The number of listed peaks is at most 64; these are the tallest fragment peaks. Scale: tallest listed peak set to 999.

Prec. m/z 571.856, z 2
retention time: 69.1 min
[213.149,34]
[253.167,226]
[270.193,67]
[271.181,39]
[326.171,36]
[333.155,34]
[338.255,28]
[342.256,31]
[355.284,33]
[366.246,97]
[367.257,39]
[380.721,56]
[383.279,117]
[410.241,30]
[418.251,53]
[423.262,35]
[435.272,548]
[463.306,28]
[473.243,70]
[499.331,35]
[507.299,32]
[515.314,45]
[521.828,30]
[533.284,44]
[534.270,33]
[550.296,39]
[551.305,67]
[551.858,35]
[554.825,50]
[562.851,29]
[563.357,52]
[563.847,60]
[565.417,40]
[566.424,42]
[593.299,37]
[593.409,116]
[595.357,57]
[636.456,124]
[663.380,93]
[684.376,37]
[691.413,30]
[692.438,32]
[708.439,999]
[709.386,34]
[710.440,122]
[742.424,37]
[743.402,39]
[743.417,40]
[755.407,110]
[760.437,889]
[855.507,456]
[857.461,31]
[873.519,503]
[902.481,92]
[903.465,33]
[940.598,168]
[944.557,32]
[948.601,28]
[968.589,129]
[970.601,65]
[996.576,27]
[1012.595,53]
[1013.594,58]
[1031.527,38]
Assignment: LRLPLDFIR (50%) or LRLPIDFIR (50%)
These differ only by I and L, which have the same mass.
Identified fragments for the first candidate: 253.167 (b2-17) | 270.193 (b2) | 271.181 (y2-17) | 326.171 (internal PLD) | 355.284 (a3) | 366.246 (b3-17) | 380.721 (y6(2+)) | 383.279 (b3) | 418.251 (y3-17) | 435.272 (y3) | 463.306 (b4-17) | 515.314 (y8(2+)) | 550.296 (y4) | 562.851 (prec-18(2+)) | 565.417 (a5) | 593.409 (b5) | 663.380 (y5) | 691.413 (b6-17) | 708.439 (b6) | 742.424 (y6-18) | 743.402 (y6-17) | 760.437 (y6) | 855.507 (b7) | 873.519 (y7) | 940.598 (a8) | 968.589 (b8) | 1012.595 (y8-17) | 1013.594 (y8-17 isotope)

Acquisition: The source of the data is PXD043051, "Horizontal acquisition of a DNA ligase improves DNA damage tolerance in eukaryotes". This sample is of Adineta vaga origin. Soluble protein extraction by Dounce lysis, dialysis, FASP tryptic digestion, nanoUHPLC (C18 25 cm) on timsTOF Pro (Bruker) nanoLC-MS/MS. Conditions of this sample: material: whole animal soluble protein extract. Cleavage enzyme: trypsin. Instrument | timsTOF Pro.